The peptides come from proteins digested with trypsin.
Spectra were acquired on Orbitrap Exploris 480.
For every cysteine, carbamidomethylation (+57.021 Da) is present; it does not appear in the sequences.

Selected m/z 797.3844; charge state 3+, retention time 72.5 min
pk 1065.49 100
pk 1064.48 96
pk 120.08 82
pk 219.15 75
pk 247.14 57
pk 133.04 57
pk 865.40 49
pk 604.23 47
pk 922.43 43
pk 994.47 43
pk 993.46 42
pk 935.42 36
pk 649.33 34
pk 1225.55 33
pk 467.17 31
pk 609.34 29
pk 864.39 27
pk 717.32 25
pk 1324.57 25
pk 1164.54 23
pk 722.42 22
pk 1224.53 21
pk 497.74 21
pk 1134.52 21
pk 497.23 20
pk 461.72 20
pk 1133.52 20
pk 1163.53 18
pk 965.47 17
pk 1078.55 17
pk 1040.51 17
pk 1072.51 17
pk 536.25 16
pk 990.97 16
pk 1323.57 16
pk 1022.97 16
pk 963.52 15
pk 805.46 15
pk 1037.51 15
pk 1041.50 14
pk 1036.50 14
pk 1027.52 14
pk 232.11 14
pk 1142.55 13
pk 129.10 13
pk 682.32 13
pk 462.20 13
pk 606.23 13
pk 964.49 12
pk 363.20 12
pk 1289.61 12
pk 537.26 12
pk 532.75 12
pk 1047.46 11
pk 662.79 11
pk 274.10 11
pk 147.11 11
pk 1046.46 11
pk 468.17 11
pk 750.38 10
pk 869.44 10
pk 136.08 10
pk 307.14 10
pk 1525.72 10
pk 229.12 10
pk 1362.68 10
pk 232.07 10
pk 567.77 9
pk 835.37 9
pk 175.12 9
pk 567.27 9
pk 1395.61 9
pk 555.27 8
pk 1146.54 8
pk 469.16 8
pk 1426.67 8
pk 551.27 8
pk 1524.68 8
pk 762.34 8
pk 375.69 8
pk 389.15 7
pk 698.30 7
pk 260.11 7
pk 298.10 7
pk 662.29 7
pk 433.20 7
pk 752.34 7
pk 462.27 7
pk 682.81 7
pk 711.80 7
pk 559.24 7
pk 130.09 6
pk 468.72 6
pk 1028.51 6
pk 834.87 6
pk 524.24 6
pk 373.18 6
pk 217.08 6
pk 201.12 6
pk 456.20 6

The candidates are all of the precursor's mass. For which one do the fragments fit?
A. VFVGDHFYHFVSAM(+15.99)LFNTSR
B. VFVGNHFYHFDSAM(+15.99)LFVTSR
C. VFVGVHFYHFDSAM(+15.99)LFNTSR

B
Compare the matched b and y ions: 7 for A, 17 for B and 6 for C.

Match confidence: 99%
Matched peaks: 175.12 = y1, 363.20 = y3, 462.27 = y4, 609.34 = y5, 722.42 = y6, 869.44 = y7, 1027.52 = y9, 1142.55 = y10, 1289.61 = y11, 1426.67 = y12, 994.47 = y16^2, 1022.97 = y17^2, 1072.51 = y18^2, 247.14 = b2, 551.27 = b9^2, 682.32 = b11^2, 834.87 = b14^2, 805.46 = y7-64, 963.52 = y9-64, 1078.55 = y10-64, 1362.68 = y12-64, 990.97 = y17-64^2, 1040.51 = y18-64^2, 717.32 = b12-17^2, 752.34 = b13-18^2, 219.15 = a2, 274.10 = internal DSA, 456.20 = internal GNHF, 120.08 = imm(F), 136.08 = imm(Y), 835.37 = b14^2 13C
Further peaks fit a co-eluting peptide: RSEYITDGAACVEAFLHCCK/3 at m/z 796.36, with 147.11 = y1, 307.14 = y2, 373.18 = b3, 467.17 = y3, 536.25 = b4, 604.23 = y4, 649.33 = b5, 750.38 = b6, 864.39 = y6, 922.43 = b8, 935.42 = y7, 993.46 = b9, 1163.53 = y9, 1224.53 = b11, 1323.57 = y10